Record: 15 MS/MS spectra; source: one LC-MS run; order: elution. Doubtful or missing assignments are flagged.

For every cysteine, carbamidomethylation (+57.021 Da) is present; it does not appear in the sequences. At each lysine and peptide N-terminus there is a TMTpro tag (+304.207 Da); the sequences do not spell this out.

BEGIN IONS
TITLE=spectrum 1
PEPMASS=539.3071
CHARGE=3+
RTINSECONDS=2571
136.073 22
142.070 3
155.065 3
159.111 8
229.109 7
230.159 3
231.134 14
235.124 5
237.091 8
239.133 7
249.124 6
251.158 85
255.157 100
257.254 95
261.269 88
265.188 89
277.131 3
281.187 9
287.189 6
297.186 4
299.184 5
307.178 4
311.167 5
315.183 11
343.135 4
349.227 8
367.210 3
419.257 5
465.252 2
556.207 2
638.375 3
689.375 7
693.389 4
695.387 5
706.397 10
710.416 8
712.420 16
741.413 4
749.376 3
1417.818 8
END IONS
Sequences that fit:
1) NNTDPYKR (0.90)
Modifications: only the fixed ones
Formula: C58[13C]14H116N16[15N]4O21
Share of listed intensity explained: 4%
Backbone bonds with an ion: 2 of 7
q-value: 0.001
Order not fixed by the main ion series: N2-D4, P5-R8
Fragment annotation:
419.257,b1
749.376,b4
136.073,immonium Y

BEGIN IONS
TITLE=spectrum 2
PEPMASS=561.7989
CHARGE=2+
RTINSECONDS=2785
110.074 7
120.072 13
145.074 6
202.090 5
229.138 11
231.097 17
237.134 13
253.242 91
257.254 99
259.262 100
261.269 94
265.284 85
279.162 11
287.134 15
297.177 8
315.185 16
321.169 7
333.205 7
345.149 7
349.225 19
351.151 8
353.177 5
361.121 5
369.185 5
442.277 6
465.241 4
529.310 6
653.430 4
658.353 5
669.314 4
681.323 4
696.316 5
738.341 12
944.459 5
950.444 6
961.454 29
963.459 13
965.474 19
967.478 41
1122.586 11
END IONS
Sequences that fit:
1) CESGLPR (0.90)
Modifications: only the fixed ones
Formula: C40[13C]7H80N12[15N]2O15S
Share of listed intensity explained: 6%
Backbone bonds with an ion: 4 of 6
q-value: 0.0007
Order not fixed by the main ion series: L5-R7
Fragment annotation:
442.277,y4
529.310,y5
658.353,y6
465.241,b1
681.323,b3
738.341,b4
321.169,y6-NH3++
1122.586,parent

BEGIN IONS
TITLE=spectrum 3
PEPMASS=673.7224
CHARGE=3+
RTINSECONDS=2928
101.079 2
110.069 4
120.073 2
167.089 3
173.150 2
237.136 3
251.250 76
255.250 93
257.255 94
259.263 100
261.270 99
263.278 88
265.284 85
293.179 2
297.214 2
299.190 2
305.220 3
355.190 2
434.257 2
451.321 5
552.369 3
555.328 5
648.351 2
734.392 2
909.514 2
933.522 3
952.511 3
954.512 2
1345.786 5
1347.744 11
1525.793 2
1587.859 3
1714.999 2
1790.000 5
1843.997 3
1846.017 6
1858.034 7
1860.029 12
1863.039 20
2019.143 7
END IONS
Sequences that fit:
1) EKQDETQTK (0.90)
Modifications: only the fixed ones
Formula: C68[13C]21H150N16[15N]6O29
Share of listed intensity explained: 2%
Backbone bonds with an ion: 4 of 8
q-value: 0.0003
Order not fixed by the main ion series: K2-D4, E5-Q7
Fragment annotation:
451.321,y1
552.369,y2
434.257,b1
555.328,b4++

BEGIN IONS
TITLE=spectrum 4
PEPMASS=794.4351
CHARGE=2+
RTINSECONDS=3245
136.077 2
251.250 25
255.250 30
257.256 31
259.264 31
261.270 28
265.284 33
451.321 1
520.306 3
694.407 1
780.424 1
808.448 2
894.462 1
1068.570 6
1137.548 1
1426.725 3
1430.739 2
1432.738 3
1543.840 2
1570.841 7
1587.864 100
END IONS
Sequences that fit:
1) GGTPYNNEK (0.90)
Modifications: only the fixed ones
Formula: C57[13C]14H112N14[15N]4O22
Share of listed intensity explained: 38%
Backbone bonds with an ion: 4 of 8
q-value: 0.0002
Order not fixed by the main ion series: G1-T3, P4-Y5, N7-E8
Fragment annotation:
451.321,y1
694.407,y3
808.448,y4
1068.570,y6
520.306,b3
780.424,b5
894.462,b6
1137.548,b8
1587.864,parent
136.077,immonium Y

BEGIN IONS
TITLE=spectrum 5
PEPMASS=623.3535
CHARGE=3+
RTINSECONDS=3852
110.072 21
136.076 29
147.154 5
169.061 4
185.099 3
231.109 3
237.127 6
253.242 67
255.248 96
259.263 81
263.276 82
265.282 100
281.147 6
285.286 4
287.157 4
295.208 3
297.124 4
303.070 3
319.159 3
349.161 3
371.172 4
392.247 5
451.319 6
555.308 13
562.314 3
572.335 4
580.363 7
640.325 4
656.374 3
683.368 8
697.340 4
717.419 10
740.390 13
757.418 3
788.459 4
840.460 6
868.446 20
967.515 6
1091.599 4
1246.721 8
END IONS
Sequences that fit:
1) SYQGQVIAHEK (0.99)
Modifications: only the fixed ones
Formula: C71[13C]14H136N18[15N]4O24
Share of listed intensity explained: 21%
Backbone bonds with an ion: 10 of 10
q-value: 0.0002
Order not fixed by the main ion series: none
Fragment annotation:
451.319,y1
580.363,y2
717.419,y3
788.459,y4
392.247,b1
555.308,b2
683.368,b3
740.390,b4
868.446,b5
967.515,b6
110.072,immonium H
136.076,immonium Y

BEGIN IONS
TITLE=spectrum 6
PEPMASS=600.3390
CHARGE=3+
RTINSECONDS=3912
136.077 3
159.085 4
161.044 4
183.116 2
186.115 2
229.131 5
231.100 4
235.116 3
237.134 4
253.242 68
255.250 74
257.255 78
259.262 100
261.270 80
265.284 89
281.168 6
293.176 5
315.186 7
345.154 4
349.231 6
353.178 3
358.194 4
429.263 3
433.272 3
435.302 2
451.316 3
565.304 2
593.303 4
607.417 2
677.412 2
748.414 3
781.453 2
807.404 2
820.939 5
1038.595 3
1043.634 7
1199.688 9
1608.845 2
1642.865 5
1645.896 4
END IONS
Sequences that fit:
1) QCIEEVEKR (0.90)
Modifications: only the fixed ones
Formula: C64[13C]14H133N17[15N]4O24S
Share of listed intensity explained: 2%
Backbone bonds with an ion: 3 of 8
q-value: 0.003
Order not fixed by the main ion series: I3-E7, K8-R9
Fragment annotation:
607.417,y2
433.272,b1
593.303,b2
565.304,a2

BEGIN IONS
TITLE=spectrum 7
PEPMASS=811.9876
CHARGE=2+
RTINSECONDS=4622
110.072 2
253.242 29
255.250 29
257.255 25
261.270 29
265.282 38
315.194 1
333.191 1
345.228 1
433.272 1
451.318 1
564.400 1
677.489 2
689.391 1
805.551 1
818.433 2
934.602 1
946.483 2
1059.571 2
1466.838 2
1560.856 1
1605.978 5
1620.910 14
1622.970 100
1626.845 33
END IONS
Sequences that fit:
1) QQQEQLLK (0.90)
Modifications: only the fixed ones
Formula: C59[13C]14H125N15[15N]4O21
Share of listed intensity explained: 35%
Backbone bonds with an ion: 6 of 7
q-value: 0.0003
Order not fixed by the main ion series: none
Fragment annotation:
451.318,y1
564.400,y2
677.489,y3
805.551,y4
934.602,y5
433.272,b1
689.391,b3
818.433,b4
946.483,b5
1059.571,b6
1622.970,parent

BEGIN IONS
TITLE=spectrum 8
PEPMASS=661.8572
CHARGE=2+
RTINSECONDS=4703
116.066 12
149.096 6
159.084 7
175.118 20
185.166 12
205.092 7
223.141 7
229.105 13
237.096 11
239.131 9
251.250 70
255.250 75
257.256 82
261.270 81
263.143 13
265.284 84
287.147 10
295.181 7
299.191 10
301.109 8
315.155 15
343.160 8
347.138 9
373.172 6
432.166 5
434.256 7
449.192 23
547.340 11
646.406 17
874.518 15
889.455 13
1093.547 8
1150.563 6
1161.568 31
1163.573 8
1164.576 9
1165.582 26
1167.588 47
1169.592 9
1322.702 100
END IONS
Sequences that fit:
1) ELVLDNCR (0.90)
Modifications: only the fixed ones
Formula: C49[13C]7H96N14[15N]2O18S
Share of listed intensity explained: 23%
Backbone bonds with an ion: 5 of 7
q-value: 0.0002
Order not fixed by the main ion series: L4-D5, N6-C7
Fragment annotation:
175.118,y1
449.192,y3
889.455,y7
434.256,b1
547.340,b2
646.406,b3
874.518,b5
432.166,y3-NH3
1322.702,parent

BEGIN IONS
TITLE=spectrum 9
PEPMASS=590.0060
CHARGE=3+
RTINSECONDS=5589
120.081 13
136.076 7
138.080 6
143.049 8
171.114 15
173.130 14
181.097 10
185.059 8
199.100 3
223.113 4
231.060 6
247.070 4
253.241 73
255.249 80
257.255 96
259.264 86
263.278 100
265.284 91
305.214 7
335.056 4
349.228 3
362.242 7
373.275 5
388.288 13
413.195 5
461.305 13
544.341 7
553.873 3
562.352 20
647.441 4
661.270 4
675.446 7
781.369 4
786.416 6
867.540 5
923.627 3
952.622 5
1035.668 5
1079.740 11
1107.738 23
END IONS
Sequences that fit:
1) GVTIKPTVDDD (0.90)
Modifications: only the fixed ones
Formula: C65[13C]14H132N14[15N]4O26
Share of listed intensity explained: 14%
Backbone bonds with an ion: 5 of 10
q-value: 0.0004
Order not fixed by the main ion series: P6-D11
Fragment annotation:
661.270,y6
362.242,b1
461.305,b2
562.352,b3
675.446,b4
1107.738,b5
231.060,y2-H2O
544.341,b3-H2O
647.441,a4
1079.740,a5
305.214,tag ion

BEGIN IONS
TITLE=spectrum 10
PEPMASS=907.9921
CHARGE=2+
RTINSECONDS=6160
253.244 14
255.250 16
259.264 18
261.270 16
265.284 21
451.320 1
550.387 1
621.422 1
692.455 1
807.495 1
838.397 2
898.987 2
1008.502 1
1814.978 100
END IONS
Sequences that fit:
1) SMAEDAVDAAVK (0.90)
Modifications: only the fixed ones
Formula: C65[13C]14H133N15[15N]4O26S
Share of listed intensity explained: 56%
Backbone bonds with an ion: 6 of 11
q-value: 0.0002
Order not fixed by the main ion series: S1-D5, A6-V7
Fragment annotation:
451.320,y1
550.387,y2
621.422,y3
692.455,y4
807.495,y5
838.397,b5
1008.502,b7
898.987,parent-H2O++
1814.978,parent

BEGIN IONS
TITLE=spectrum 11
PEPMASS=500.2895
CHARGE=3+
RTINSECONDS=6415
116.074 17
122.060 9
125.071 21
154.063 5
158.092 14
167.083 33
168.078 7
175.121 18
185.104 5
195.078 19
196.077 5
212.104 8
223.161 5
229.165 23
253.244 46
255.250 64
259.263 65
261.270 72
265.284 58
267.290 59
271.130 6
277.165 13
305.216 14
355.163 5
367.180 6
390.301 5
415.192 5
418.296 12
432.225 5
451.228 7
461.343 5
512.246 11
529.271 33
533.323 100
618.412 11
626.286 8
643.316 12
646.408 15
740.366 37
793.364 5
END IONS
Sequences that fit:
1) IDIIPNPQER (0.99)
Modifications: only the fixed ones
Formula: C60[13C]7H112N16[15N]2O20
Share of listed intensity explained: 35%
Backbone bonds with an ion: 8 of 9
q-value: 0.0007
Order not fixed by the main ion series: Q8-E9
Fragment annotation:
175.121,y1
432.225,y3
529.271,y4
643.316,y5
740.366,y6
418.296,b1
533.323,b2
646.408,b3
158.092,y1-NH3
415.192,y3-NH3
512.246,y4-NH3
626.286,y5-NH3
390.301,a1
618.412,a3
355.163,internal PQE
305.216,tag ion

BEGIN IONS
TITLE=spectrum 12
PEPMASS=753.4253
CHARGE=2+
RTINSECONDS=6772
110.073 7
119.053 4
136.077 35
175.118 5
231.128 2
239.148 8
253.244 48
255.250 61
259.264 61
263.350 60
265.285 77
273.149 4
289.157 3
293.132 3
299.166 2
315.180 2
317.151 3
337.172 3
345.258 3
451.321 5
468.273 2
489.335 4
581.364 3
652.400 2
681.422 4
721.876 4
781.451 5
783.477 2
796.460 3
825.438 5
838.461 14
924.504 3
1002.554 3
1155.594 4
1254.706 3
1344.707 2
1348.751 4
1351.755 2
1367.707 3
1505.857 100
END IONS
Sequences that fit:
1) YLEDVMK (0.90)
Modifications: only the fixed ones
Formula: C56[13C]14H114N10[15N]4O19S
Share of listed intensity explained: 27%
Backbone bonds with an ion: 5 of 6
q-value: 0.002
Order not fixed by the main ion series: Y1-L2
Fragment annotation:
451.321,y1
796.460,y4
581.364,b2
825.438,b4
924.504,b5
1505.857,parent
136.077,immonium Y

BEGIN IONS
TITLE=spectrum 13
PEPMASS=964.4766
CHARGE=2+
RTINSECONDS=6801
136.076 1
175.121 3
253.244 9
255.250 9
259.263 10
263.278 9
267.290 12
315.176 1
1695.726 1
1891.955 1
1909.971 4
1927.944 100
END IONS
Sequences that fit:
1) ALWDDSGIQNAYDR (0.60)
Fragment annotation:
175.121,y1
1927.944,parent
136.076,immonium Y

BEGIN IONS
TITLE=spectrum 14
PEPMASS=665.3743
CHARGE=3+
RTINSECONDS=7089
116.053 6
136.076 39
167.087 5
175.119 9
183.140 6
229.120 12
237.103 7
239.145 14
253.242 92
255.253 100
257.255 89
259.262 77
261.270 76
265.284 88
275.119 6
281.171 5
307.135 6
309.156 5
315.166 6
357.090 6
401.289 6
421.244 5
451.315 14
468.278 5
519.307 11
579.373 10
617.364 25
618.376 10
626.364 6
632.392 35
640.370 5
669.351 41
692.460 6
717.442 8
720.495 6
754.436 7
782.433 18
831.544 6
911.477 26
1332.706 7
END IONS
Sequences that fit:
1) YSNLEVEYLQK (0.99)
Modifications: only the fixed ones
Formula: C79[13C]14H146N16[15N]4O27
Share of listed intensity explained: 18%
Backbone bonds with an ion: 7 of 10
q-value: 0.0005
Order not fixed by the main ion series: S2-N3, V6-Y8
Fragment annotation:
451.315,y1
579.373,y2
692.460,y3
468.278,b1
669.351,b3
782.433,b4
911.477,b5
754.436,a4
136.076,immonium Y

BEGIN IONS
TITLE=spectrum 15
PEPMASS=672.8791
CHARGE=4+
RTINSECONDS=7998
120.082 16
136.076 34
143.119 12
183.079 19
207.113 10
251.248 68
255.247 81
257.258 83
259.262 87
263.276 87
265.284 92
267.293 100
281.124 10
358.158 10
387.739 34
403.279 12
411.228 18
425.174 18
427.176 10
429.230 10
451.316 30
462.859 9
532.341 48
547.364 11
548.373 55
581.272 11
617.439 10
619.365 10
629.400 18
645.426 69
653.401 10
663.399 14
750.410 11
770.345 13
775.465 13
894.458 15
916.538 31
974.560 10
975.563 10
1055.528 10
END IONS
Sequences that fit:
1) VQIEAAQCPDVVVAQIDPK (0.90)
Modifications: only the fixed ones
Formula: C106[13C]14H200N26[15N]4O36S
Share of listed intensity explained: 20%
Backbone bonds with an ion: 6 of 18
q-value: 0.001
Order not fixed by the main ion series: V1-Q2, E4-A6, Q7-I16
Fragment annotation:
451.316,y1
548.373,y2
663.399,y3
532.341,b2
645.426,b3
916.538,b6

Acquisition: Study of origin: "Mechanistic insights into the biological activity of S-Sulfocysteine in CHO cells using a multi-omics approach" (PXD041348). The sample material stems from Cricetulus griseus. Sample details: run type: fraction series; strain: CHO-K1 GS; material: cells; extract: tryptic peptides, high pH reversed-phase fraction; fraction: fraction 2. Digestion enzyme: trypsin. The data come from timsTOF Pro.